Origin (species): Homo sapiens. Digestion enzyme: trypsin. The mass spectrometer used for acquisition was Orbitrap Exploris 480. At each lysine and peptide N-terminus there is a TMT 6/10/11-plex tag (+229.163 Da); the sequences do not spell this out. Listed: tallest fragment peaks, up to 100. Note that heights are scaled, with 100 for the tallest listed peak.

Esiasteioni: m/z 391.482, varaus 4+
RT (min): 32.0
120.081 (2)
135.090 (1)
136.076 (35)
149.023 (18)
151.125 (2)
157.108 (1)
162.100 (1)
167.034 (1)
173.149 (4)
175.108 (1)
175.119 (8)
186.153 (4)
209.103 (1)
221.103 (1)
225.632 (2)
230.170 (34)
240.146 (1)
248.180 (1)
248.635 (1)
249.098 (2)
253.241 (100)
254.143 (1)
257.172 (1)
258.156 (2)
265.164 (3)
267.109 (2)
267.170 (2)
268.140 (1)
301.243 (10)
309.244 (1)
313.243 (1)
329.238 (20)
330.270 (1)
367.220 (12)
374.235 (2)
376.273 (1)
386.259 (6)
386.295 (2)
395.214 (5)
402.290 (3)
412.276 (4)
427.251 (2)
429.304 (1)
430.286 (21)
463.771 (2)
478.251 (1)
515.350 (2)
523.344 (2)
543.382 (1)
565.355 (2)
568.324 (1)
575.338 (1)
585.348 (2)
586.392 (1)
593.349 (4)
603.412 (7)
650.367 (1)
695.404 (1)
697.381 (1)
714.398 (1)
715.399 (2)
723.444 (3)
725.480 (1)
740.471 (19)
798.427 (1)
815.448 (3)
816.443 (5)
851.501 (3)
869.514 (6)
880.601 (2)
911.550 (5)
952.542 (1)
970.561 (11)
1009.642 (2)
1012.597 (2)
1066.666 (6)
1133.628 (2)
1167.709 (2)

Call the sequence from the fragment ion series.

The neutral mass is 1561.899 Da for the 4+ precursor at m/z 391.482.

y series from the C-terminal end, starting value H2O + H+ (19.018):
y1 175.119: +156.101 = R
y3 603.412: +428.293 = a gap consistent with A + K(+229.16)
y4 740.471: +137.059 = H
y5 869.514: +129.043 = E
y6 970.561: +101.047 = T
y7 1133.628: +163.067 = Y
Final y -> MH+: 429.28 = a gap consistent with L/I + S, or T + V, after taking off the terminal +229.16

b series, N-terminal residue first, counted from a proton (1.007):
b1 329.238: +328.231 = V with the terminal +229.16
b2 430.286: +101.048 = T
b3 593.349: +163.063 = Y

Reading, N- to C-terminus: VTYTEH<428.293>R (unresolved stretches are given as masses).

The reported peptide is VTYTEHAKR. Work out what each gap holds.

The gap of 428.293 is AK[TMT6plex], calculated 428.295.
Peptide mass: 1561.898 Da (calculated).

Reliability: very strong
Marked peaks:
136.076 imm Y
157.108 y_1-H2O
175.119 y_1
230.170 tag ion
301.243 a_1
329.238 b_1
402.290 a_2
412.276 b_2-H2O
430.286 b_2
515.350 y_2-NH3
565.355 a_3
575.338 b_3-H2O
586.392 y_3-NH3
593.349 b_3
603.412 y_3
695.404 EHAK internal
723.444 y_4-NH3
740.471 y_4
851.501 y_5-H2O
869.514 y_5
970.561 y_6
1133.628 y_7